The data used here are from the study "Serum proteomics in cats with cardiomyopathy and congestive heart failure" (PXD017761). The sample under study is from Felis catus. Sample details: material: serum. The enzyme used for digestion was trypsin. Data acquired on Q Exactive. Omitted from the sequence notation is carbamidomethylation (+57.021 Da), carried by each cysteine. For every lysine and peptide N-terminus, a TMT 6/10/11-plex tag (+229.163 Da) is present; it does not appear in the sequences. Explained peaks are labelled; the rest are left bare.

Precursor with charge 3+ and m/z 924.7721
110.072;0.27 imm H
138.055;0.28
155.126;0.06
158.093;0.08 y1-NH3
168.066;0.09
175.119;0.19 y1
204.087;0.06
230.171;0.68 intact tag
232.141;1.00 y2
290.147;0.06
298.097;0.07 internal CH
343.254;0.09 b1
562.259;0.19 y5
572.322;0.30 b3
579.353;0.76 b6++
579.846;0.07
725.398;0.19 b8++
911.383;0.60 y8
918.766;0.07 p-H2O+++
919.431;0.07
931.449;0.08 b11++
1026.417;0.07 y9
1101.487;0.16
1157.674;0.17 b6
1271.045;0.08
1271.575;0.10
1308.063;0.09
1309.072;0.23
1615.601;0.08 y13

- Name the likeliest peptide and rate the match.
  LNDKLDYECHDGYESQDGR (confident)

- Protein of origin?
  Sushi domain-containing protein (CFH, A0ABI7ZF47), residues 528 to 546.